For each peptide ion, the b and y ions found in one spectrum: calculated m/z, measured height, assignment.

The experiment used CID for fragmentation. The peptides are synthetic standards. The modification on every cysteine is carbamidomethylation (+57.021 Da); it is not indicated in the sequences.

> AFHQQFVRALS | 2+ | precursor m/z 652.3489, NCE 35
219.113|1 b2
219.134|1 y2
273.174|1 y5^2
290.171|1 y3
356.172|32 b3
380.182|1 b6^2
446.272|63 y4
474.767|5 y8^2
484.230|26 b4
507.767|119 b8^2
543.286|999 b9^2
543.296|999 y9^2
545.341|29 y5
599.828|332 b10^2
612.289|23 b5
616.830|18 y10^2
692.409|38 y6
759.357|26 b6
820.468|64 y7
858.426|58 b7
948.526|76 y8
1014.527|5 b8
1085.564|23 b9
1085.585|23 y9
1198.648|1 b10

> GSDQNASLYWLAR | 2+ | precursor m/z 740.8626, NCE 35
246.156|154 y2
260.088|11 b3
359.240|291 y3
388.146|38 b4
411.237|5 y6^2
502.189|67 b5
545.319|772 y4
547.293|6 y9^2
573.226|215 b6
611.322|100 y10^2
660.258|112 b7
668.836|100 y11^2
708.383|764 y5
712.352|72 y12^2
773.342|179 b8
821.467|292 y6
908.499|999 y7
936.406|271 b9
979.536|357 y8
1093.579|252 y9
1122.485|212 b10
1221.637|17 y10
1235.569|188 b11
1306.606|136 b12
1336.664|6 y11

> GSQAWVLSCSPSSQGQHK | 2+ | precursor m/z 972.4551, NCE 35
284.172|7 y2
344.156|19 b4
412.230|33 y3
469.252|91 y4
478.233|26 y9^2
530.236|107 b5
558.249|43 y10^2
597.310|86 y5
629.304|159 b6
658.307|35 y12^2
684.342|102 y6
742.388|165 b7
771.374|102 y7
800.880|258 y14^2
829.420|98 b8
836.399|140 y15^2
868.427|481 y8
899.402|204 b17^2
900.428|110 y16^2
955.459|999 y9
989.451|50 b9
1076.483|68 b10
1115.490|235 y10
1173.536|28 b11
1202.522|783 y11
1260.568|62 b12
1315.606|675 y12
1347.600|18 b13
1414.674|270 y13
1475.658|86 b14
1532.680|12 b15
1600.754|40 y14
1660.738|26 b16
1671.791|23 y15
1797.797|30 b17
1799.849|21 y16

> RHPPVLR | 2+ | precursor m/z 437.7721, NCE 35
175.119|186 y1
288.203|81 y2
291.192|57 y5^2
294.167|148 b2
294.174|148 b5^2
350.716|95 b6^2
359.722|999 y6^2
387.271|78 y3
391.220|204 b3
484.324|17 y4
488.273|17 b4
581.377|333 y5
587.341|66 b5
700.425|199 b6
718.436|330 y6

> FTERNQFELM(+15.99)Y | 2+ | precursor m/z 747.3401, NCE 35
249.123|7 b2
329.117|223 y2
378.166|16 b3
442.201|169 y3
462.222|5 b7^2
526.743|15 b8^2
534.267|57 b4
558.761|7 y8^2
571.243|44 y4
583.285|216 b9^2
623.282|16 y9^2
648.310|606 b5
656.803|999 b10^2
673.806|15 y10^2
718.312|109 y5
776.369|137 b6
846.370|21 y6
923.437|227 b7
960.413|28 y7
1052.480|379 b8
1116.514|21 y8
1165.564|397 b9
1245.557|13 y9
1312.599|12 b10

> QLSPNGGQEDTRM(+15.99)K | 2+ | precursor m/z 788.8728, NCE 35
242.150|8 b2
294.148|61 y2
329.182|77 b3
450.249|50 y3
490.727|20 y8^2
519.238|64 y9^2
540.278|12 b5
551.297|784 y4
576.259|17 y10^2
624.786|854 y11^2
642.302|92 b12^2
666.324|367 y5
668.302|999 y12^2
715.820|483 b13^2
724.844|815 y13^2
782.379|168 b8
911.422|67 b9
923.425|66 y7
980.447|49 y8
1026.449|251 b10
1037.468|200 y9
1151.511|62 y10
1248.564|284 y11
1283.597|40 b12
1335.596|105 y12

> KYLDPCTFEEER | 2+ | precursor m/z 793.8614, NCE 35
292.166|12 b2
304.162|30 y2
389.184|3 b6^2
405.250|33 b3
433.204|22 y3
485.700|9 y7^2
520.277|399 b4
534.227|25 y8^2
562.247|19 y4
591.740|9 y9^2
617.329|2 b5
642.284|1 b10^2
648.282|3 y10^2
706.806|4 b11^2
709.315|18 y5
729.814|30 y11^2
777.360|7 b6
810.363|21 y6
878.408|4 b7
970.393|13 y7
1025.476|11 b8
1067.446|999 y8
1154.519|18 b9
1182.473|120 y9
1283.561|37 b10
1295.557|88 y10
1412.604|14 b11
1458.621|64 y11

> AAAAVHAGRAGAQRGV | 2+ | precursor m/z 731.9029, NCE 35
214.119|51 b3
285.156|234 b4
325.174|6 b8^2
331.209|22 y3
384.224|107 b5
403.225|5 b9^2
436.246|27 y9^2
459.267|68 y4
467.254|19 b11^2
471.765|38 y10^2
502.773|71 b12^2
521.283|345 b6
530.305|49 y5
540.294|162 y11^2
566.802|139 b13^2
587.326|192 y6
589.829|88 y12^2
592.320|356 b7
625.347|107 y13^2
644.853|999 b14^2
649.342|67 b8
658.363|378 y7
660.866|132 y14^2
696.384|47 y15^2
805.443|230 b9
814.464|42 y8
871.486|110 y9
876.480|82 b10
933.501|62 b11
942.523|125 y10
1004.538|133 b12
1079.582|99 y11
1132.597|92 b13
1178.650|15 y12
1249.687|5 y13
1320.724|1 y14

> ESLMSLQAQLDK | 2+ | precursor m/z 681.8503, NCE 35
217.082|13 b2
262.140|101 y2
330.166|103 b3
375.224|203 y3
408.235|12 y7^2
451.751|5 y8^2
461.206|61 b4
503.282|255 y4
517.271|109 y9^2
548.238|34 b5
573.813|119 y10^2
574.320|598 y5
617.329|18 y11^2
661.323|87 b6
702.378|583 y6
789.381|107 b7
815.462|368 y7
860.418|71 b8
902.494|999 y8
988.477|102 b9
1033.535|291 y9
1101.561|87 b10
1146.619|48 y10
1216.588|86 b11
1233.651|7 y11

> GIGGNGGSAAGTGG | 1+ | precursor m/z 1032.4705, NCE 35
291.130|2 y4
362.167|15 y5
399.199|10 b5
433.204|46 y6
456.220|38 b6
513.242|21 b7
520.236|67 y7
577.258|56 y8
600.274|55 b8
634.279|172 y9
671.311|125 b9
742.348|340 b10
748.322|74 y10
799.369|126 b11
805.344|163 y11
862.365|999 y12
900.417|330 b12
957.438|168 b13
975.449|20 y13

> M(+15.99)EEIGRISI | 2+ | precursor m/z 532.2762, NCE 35
219.134|205 y2
273.174|1 y5^2
277.085|288 b2
329.716|13 y6^2
332.218|53 y3
366.671|56 b6^2
406.128|474 b3
423.213|201 b7^2
466.729|970 b8^2
488.319|80 y4
519.212|290 b4
545.341|999 y5
576.233|22 b5
658.425|636 y6
732.334|165 b6
787.467|507 y7
845.419|424 b7
916.510|38 y8
932.451|97 b8